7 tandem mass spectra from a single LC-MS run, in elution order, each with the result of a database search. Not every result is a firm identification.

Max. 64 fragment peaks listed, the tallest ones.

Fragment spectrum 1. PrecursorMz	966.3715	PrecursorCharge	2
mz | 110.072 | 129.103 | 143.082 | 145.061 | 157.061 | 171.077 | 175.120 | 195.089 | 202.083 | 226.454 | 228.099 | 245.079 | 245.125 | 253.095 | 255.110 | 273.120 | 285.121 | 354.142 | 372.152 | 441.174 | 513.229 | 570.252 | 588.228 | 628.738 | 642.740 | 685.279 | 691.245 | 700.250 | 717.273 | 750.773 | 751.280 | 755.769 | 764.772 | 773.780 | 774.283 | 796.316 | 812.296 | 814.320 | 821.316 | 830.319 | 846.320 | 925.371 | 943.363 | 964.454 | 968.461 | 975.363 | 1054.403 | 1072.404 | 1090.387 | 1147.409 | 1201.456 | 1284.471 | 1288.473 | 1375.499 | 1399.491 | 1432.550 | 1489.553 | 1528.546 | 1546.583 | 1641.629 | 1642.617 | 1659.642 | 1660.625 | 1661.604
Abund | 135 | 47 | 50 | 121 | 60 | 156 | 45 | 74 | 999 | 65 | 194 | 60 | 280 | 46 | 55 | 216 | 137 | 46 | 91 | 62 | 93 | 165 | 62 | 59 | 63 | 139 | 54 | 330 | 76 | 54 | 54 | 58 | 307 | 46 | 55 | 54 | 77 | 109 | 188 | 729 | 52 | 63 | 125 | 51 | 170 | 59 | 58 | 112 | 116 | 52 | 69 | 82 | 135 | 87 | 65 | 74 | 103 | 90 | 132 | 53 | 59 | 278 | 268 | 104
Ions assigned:
y4: 513.229
y5 +G: 570.252
y6 +D: 685.279
y7 +E: 814.320
y8 +E: 943.363
y9 +E: 1072.404
y10 +E: 1201.456
y11 +S: 1288.473
y12 +S: 1375.499
y13 +G: 1432.550
y14 +G: 1489.553
y15 +G: 1546.583
y15²⁺: 773.780
y16 +P(+15.99): 1659.642
y16²⁺: 830.319
b2 +SG: 145.061
b3 +G: 202.083
b4 +A: 273.120
y7-H2O: 796.316
y8-H2O: 925.371
y9-H2O: 1054.403
y15-H2O: 1528.546
y15-H2O²⁺: 764.772
y16-H2O: 1641.629
y16-H2O²⁺: 821.316
b4-H2O: 255.110
a4: 245.125
internal P(+15.99)G-CO: 143.082
internal P(+15.99)G: 171.077
internal GH: 195.089
internal P(+15.99)GG: 228.099
internal ED: 245.079
internal HD: 253.095
internal P(+15.99)GGG: 285.121
internal P(+15.99)GGGS: 372.152
immonium H: 110.072
y15²⁺ M+1: 774.283
Rank 1: SGGAP(+15.99)GGGSSEEEEDGHDEL
Estimated probability: 0.90
Close rivals: none found
Cleavages seen: 15 of 19; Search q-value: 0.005

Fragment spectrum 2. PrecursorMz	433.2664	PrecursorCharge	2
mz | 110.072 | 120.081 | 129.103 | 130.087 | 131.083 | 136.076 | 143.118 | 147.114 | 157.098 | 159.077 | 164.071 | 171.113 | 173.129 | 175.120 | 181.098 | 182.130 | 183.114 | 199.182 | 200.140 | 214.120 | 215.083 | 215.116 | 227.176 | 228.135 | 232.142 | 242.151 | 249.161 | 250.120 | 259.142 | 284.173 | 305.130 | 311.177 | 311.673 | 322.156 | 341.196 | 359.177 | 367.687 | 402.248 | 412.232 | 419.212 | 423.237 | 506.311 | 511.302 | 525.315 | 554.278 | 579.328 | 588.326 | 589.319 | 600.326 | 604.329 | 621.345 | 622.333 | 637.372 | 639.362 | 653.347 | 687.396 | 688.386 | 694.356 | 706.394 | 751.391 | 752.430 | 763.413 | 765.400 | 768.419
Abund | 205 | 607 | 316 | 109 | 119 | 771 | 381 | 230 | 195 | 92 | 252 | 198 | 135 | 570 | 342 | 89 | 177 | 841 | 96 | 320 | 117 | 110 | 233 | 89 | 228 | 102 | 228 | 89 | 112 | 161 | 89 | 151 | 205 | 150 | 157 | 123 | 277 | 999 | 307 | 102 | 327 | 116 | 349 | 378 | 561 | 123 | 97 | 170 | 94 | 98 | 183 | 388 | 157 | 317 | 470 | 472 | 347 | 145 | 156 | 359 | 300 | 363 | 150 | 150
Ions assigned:
y1 +K: 147.114
y2 +H: 284.173
y3 +G: 341.196
y4 +A: 412.232
y5 +V: 511.302
y6 +Q: 639.362
b2 +LL: 227.176
y1-H2O: 129.103
y1-NH3: 130.087
y6-NH3: 622.333
y6-NH3²⁺: 311.673
a2: 199.182
internal VAG: 228.135
immonium H: 110.072
Rank 1: LLQVAGHK
Estimated probability: 0.99
Close rivals: none found
Cleavages seen: 6 of 7; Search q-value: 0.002

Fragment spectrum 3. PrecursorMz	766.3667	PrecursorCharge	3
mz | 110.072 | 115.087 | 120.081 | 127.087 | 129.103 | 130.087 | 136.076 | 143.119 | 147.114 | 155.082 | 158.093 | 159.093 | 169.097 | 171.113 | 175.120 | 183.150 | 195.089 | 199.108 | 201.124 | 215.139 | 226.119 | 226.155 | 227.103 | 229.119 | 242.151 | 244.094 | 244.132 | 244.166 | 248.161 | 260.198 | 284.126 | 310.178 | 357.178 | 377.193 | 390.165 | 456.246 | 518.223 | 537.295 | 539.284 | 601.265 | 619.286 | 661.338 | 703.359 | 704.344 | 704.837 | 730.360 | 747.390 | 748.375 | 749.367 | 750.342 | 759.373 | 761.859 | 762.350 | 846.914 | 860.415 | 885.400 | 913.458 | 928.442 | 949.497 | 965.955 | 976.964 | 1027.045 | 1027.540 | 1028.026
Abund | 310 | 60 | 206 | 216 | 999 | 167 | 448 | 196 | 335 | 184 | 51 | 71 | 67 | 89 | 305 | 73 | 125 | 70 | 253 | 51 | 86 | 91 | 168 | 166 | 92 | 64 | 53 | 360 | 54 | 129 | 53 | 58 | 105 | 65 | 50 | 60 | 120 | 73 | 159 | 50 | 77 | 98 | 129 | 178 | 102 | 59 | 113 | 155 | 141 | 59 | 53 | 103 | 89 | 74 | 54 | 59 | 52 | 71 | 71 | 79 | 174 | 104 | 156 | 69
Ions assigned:
y1 +R: 175.120
y7: 661.338
y14²⁺: 704.344
y15²⁺ +N(+0.98): 761.859
y17²⁺ +GI: 846.914
y18²⁺ +Y: 928.442
y19²⁺ +P: 976.964
y1-NH3: 158.093
y10-H2O: 1027.540
immonium Y: 136.076
Rank 1: TDKPYGIN(+0.98)GSMSLRDGVDASGR
Estimated probability: 0.80
Close rivals: another sequence or form, 0.20

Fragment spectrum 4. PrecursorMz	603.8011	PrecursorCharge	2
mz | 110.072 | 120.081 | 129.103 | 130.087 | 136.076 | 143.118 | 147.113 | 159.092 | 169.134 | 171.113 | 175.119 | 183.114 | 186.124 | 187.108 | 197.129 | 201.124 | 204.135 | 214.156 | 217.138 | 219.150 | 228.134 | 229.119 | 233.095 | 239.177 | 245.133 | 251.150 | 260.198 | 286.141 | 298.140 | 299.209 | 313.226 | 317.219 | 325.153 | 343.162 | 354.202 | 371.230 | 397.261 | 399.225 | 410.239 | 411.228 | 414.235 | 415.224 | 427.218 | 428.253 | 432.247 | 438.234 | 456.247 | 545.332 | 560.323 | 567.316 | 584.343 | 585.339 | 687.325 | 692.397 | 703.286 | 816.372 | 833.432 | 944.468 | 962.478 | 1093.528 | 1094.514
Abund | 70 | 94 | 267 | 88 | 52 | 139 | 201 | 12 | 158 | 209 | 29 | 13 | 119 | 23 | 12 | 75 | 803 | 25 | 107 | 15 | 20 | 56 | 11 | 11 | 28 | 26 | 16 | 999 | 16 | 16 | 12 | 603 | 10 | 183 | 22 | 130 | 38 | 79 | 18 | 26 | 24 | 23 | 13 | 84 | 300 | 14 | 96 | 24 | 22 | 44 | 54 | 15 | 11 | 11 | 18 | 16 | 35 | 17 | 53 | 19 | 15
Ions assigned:
y1 +K: 147.113
y2 +L: 260.198
y3 +H: 397.261
y4 +Y: 560.323
y6 +SW: 833.432
y7 +E: 962.478
y8 +M: 1093.528
b2 +LM: 245.133
y1-H2O: 129.103
y1-NH3: 130.087
y7-H2O: 944.468
a2: 217.138
immonium H: 110.072
immonium Y: 136.076
immonium W: 159.092
Rank 1: LMESWYHLK
Estimated probability: 0.90
Close rivals: none found
Cleavages seen: 7 of 8; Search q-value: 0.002

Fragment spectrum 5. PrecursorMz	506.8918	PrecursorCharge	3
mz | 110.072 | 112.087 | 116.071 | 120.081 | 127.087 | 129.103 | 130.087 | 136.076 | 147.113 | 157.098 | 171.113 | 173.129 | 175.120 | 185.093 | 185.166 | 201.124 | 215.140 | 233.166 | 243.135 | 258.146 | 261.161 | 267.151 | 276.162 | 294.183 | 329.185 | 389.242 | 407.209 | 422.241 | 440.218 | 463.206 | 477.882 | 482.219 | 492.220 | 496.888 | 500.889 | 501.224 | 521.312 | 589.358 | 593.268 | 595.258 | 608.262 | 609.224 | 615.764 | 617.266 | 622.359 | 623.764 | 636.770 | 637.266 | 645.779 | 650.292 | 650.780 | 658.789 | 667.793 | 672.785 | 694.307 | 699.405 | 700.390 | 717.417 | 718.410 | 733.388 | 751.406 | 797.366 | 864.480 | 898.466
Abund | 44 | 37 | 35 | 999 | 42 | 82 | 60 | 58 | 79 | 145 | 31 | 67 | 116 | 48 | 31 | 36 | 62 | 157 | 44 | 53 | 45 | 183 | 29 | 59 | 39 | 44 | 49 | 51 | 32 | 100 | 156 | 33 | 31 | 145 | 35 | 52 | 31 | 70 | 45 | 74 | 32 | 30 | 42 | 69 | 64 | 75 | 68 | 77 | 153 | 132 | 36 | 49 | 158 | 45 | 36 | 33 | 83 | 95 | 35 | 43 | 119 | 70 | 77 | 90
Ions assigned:
y1 +R: 175.120
y3 +TM: 407.209
y5 +GE: 593.268
y6 +G: 650.292
y7 +F: 797.366
y11²⁺: 617.266
y12²⁺ +T: 667.793
y13³⁺ +P: 477.882
b2 +SP: 185.093
b6: 609.224
y11-H2O²⁺: 608.262
y12-H2O²⁺: 658.789
a2: 157.098
a3: 258.146
prec-H2O³⁺: 500.889
prec-NH3³⁺: 501.224
immonium R-NH3: 112.087
immonium F: 120.081
Rank 1: SPTGEVIFGGETMR, carrying a calcium ion in place of two protons (+37.947 Da) at an undetermined site
Estimated probability: 0.90
Close rivals: none found

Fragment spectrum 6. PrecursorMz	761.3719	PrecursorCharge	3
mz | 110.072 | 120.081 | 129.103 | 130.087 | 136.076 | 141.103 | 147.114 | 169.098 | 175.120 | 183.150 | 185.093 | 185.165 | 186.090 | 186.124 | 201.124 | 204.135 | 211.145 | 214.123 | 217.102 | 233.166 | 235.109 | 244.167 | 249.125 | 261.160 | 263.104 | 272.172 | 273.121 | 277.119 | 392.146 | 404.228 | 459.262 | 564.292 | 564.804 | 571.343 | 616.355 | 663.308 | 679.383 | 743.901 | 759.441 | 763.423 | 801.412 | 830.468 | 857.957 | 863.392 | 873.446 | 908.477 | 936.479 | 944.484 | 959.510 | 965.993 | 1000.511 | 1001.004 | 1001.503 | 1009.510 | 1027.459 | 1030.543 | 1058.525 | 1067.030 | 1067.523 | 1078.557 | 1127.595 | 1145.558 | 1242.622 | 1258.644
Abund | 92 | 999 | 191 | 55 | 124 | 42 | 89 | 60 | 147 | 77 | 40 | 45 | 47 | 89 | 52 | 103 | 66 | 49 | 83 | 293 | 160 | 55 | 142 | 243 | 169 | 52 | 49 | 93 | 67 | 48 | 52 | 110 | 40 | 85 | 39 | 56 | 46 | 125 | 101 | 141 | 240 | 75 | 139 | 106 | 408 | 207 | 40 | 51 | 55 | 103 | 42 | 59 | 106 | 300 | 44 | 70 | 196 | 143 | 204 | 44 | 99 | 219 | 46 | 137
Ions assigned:
y1 +R: 175.120
y2 +P: 272.172
y9²⁺: 571.343
y11²⁺ +TD: 679.383
y12²⁺ +E: 743.901
y13²⁺ +D: 801.412
y14²⁺ +I: 857.957
y15²⁺ +T: 908.477
y16²⁺ +D: 965.993
y17²⁺ +S: 1009.510
y18²⁺ +D: 1067.030
b2 +FD: 263.104
y17-H2O²⁺: 1000.511
y17-NH3²⁺: 1001.004
a2: 235.109
immonium F: 120.081
y17-NH3²⁺ M+1: 1001.503
y18²⁺ M+1: 1067.523
Rank 1: FDSDTIDETDRLEETLKPR as its M+2 isotope
Estimated probability: 0.99
Close rivals: none found
Cleavages seen: 11 of 18; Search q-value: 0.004

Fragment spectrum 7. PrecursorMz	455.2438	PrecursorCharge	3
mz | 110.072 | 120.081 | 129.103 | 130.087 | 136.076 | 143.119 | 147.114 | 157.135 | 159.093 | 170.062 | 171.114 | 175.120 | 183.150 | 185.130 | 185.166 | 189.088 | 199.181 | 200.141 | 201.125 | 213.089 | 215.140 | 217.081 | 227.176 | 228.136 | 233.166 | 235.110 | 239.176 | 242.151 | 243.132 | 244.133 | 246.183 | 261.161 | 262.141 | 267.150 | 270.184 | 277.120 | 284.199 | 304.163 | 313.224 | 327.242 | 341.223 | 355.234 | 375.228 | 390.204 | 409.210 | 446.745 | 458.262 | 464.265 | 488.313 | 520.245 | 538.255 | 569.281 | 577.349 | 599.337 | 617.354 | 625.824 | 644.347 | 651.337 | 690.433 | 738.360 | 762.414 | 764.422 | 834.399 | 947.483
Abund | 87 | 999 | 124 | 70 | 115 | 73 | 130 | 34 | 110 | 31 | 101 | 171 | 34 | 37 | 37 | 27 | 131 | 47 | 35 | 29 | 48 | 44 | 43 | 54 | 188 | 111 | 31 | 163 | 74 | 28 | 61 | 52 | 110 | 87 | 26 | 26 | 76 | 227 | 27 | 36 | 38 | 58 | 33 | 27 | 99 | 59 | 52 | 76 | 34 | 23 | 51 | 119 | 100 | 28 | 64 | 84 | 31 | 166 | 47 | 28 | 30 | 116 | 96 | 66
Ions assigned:
y1 +R: 175.120
y2 +E: 304.163
y10²⁺: 569.281
y11²⁺ +I: 625.824
b2 +II: 227.176
b3 +N: 341.223
a2: 199.181
a3: 313.224
Rank 1: IINVIGEAIDER and a sodium ion in place of a proton (+21.982 Da), position not fixed by the fragments
Estimated probability: 0.30
Close rivals: another sequence or form, 0.70

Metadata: Proteins were proteolysed with trypsin. The data were collected using HCD fragmentation.